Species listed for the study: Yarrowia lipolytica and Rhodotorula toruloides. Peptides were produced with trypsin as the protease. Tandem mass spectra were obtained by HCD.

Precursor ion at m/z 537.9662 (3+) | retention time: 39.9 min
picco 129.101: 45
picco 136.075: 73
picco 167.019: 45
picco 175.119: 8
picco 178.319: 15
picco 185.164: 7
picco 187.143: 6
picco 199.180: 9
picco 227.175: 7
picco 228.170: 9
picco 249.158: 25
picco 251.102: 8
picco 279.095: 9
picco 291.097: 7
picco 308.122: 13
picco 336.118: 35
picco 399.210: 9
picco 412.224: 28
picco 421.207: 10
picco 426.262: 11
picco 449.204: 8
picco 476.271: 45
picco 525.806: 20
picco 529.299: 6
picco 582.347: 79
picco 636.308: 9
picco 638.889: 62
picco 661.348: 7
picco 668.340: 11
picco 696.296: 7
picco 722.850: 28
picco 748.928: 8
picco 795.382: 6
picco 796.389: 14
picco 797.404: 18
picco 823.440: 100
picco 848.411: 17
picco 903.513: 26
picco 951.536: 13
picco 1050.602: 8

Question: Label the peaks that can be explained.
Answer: {"y1 +R": 175.119, "y3 +HS": 399.210, "y7": 823.440, "y7²⁺": 412.224, "y8 +K": 951.536, "y8²⁺": 476.271, "y9 +V": 1050.602, "y9²⁺": 525.806, "y10²⁺ +I": 582.347, "y11²⁺ +I": 638.889, "y11³⁺": 426.262, "y13²⁺ +GY": 748.928, "b3 +DGY": 336.118, "b4 +I": 449.204, "b6 +IV": 661.348, "a3": 308.122, "a4": 421.207, "II-CO internal": 199.180, "II internal": 227.175, "VK internal": 228.170, "immonium Y": 136.075}

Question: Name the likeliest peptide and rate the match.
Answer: DGYIIVKPEVVHSR
Match confidence: very strong
Other candidates: none